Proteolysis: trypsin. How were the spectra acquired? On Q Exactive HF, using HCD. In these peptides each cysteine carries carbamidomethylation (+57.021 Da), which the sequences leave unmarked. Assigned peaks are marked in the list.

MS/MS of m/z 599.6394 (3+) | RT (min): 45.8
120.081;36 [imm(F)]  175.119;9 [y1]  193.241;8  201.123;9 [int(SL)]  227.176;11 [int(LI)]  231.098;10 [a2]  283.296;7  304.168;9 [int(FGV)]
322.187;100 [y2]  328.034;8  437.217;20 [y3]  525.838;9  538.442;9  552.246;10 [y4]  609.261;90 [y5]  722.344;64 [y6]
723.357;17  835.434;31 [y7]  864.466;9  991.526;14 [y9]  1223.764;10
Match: EESSLIFGVLIGDDFR - 99%
Modified residues: none
Chemical formula: C81H125N19O27
Matched intensity: 84%
Bond coverage: 8 of 15
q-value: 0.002
Observed mass: 1795.896 Da
Order not fixed by the main ion series: E1-F7, G8-V9